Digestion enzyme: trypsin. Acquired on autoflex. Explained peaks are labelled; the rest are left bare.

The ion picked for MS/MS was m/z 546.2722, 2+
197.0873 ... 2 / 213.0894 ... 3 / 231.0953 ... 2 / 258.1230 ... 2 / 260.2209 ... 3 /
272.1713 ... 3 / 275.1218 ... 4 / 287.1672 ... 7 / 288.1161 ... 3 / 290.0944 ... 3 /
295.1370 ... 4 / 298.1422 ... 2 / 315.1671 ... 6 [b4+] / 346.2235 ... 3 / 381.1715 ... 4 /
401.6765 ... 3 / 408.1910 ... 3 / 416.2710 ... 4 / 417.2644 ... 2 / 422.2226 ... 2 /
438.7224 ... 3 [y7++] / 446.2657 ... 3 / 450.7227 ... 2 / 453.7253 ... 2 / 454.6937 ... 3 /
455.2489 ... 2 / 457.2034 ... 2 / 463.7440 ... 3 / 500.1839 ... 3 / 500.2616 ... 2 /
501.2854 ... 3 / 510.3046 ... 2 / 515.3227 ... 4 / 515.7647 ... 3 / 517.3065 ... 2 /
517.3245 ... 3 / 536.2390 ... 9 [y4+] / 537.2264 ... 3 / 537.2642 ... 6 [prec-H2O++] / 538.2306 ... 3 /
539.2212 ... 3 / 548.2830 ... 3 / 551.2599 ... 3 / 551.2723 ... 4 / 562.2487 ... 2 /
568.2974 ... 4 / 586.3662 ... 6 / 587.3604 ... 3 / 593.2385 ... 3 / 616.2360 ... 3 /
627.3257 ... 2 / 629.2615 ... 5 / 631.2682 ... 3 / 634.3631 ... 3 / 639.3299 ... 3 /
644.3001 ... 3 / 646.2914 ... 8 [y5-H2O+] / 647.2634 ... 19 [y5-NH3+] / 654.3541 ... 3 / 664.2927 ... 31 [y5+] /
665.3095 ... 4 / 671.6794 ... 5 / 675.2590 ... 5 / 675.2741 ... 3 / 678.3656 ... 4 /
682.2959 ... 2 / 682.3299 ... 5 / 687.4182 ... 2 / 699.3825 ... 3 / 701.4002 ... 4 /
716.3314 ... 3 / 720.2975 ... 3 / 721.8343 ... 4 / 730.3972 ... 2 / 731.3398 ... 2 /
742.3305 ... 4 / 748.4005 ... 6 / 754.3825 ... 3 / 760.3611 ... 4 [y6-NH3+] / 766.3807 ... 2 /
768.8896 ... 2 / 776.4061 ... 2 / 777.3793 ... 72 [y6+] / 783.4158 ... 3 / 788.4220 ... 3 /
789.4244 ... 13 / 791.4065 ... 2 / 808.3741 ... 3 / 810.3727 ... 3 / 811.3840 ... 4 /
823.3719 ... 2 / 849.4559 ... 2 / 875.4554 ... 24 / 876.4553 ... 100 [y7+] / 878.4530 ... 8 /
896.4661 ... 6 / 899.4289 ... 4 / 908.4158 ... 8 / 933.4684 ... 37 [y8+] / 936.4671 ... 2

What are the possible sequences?
GTGVLQEEMK
Est. probability: 99%